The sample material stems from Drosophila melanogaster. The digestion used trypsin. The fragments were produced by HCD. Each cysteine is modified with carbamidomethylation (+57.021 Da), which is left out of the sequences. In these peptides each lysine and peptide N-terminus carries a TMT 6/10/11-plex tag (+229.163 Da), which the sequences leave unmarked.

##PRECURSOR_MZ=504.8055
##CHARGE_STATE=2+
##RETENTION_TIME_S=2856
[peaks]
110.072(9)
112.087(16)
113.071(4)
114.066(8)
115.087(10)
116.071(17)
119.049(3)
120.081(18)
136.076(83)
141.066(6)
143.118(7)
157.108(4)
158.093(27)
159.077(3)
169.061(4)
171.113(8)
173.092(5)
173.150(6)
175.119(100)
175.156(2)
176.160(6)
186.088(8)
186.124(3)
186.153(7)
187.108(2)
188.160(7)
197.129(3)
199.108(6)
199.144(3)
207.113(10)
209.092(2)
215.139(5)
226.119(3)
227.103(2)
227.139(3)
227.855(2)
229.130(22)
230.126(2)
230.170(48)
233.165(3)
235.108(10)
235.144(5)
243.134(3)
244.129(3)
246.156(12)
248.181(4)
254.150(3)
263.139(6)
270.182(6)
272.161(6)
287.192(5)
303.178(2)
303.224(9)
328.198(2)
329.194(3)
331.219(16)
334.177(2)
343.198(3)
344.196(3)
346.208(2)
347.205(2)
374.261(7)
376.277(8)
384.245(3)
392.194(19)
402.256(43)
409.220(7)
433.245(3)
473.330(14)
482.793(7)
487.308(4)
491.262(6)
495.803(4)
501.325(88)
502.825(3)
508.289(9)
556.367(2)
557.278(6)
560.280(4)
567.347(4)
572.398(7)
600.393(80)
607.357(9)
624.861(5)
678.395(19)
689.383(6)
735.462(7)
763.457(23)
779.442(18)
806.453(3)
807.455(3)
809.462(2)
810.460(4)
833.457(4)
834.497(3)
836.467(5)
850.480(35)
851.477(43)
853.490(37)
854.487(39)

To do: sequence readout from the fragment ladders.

Precursor record: m/z 504.8055 | charge 2+ | neutral mass 1007.596 Da.

With water plus a proton (19.018) as the starting point, the y ladder from the C-terminus reads:
y1 175.119: +156.101 = R
y2 246.156: +71.037 = A
y3 409.220: +163.064 = Y
y4 508.289: +99.069 = V
y5 607.357: +99.068 = V
y6 678.395: +71.038 = A
Difference between MH+ and the last y ion: 330.21 = T with the terminal +229.16

Series: b; read from: N-terminus; start: a proton (1.007):
b1 331.219: +330.212 = T with the terminal +229.16
b2 402.256: +71.037 = A
b3 501.325: +99.069 = V
b4 600.393: +99.068 = V
b5 763.457: +163.064 = Y
b6 834.497: +71.040 = A
From the final b ion to the full peptide (MH+, water subtracted): 156.10 = R

Calculated mass 1007.597 Da; matched peptide TAVVYAR.

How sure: firm
Identified fragments: imm. R-NH3 112.087, imm. Y 136.076, internal AV-CO 143.118, y1-H2O 157.108, y1-NH3 158.093, internal AV 171.113, y1 175.119, internal VV 199.144, internal YA-CO 207.113, y2-NH3 229.130, whole tag 230.170, internal YA 235.108, internal VY-CO 235.144, y2 246.156, internal VY 263.139, internal AVV 270.182, a1 303.224, b1 331.219, internal VYA 334.177, a2 374.261, b2-H2O 384.245, y3-NH3 392.194, b2 402.256, y3 409.220, internal AVVY 433.245, a3 473.330, y4-NH3 491.262, prec-H2O++ 495.803, b3 501.325, y4 508.289, a4 572.398, b4 600.393, y5 607.357, y6 678.395, a5 735.462, b5 763.457, b6 834.497